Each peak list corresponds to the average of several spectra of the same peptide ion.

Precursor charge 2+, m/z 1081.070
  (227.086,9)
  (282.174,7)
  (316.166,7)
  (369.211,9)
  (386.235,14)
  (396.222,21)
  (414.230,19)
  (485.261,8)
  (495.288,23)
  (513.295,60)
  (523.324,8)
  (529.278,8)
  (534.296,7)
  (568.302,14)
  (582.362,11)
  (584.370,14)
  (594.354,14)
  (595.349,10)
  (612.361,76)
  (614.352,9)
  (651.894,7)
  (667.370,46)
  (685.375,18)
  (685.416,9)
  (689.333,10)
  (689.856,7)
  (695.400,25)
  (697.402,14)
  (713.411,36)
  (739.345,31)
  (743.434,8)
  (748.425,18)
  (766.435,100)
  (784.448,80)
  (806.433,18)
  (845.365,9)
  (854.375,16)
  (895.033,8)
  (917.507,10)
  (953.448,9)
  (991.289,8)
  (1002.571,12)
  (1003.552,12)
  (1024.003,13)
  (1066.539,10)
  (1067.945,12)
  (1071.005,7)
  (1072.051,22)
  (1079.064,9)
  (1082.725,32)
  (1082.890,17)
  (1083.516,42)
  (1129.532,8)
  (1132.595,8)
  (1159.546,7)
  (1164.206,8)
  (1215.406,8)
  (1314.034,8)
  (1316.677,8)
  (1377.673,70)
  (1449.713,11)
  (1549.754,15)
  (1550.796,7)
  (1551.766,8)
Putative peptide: GSVAVVVTAPDVLVDGFC[Carbamidomethyl]LSR
Posterior probability: 90%
Chemical formula: C95H157N25O30S
Calculated monoisotopic mass: 2160.1249 Da
Explained intensity: 58%
Bonds covered: 9 of 20
Residues whose order the peaks leave open: G1-V5, P10-V12, G16-R21
Ion assignments: 369.211 [internal-VTAP], 386.235 [a5], 396.222 [b5-H2O], 414.230 [b5], 495.288 [b6-H2O], 513.295 [b6], 584.370 [a7], 594.354 [b7-H2O], 595.349 [b7-H2O M+1], 612.361 [b7], 685.416 [a8], 689.333 [y12++], 695.400 [b8-H2O], 713.411 [b8], 739.345 [y6], 766.435 [b9-H2O], 784.448 [b9], 854.375 [y7], 953.448 [y8], 1066.539 [y9], 1072.051 [precursor-H2O++], 1377.673 [y12], 1549.754 [y14]

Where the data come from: Organism of origin: Zea mays. The fragmentation method was CID.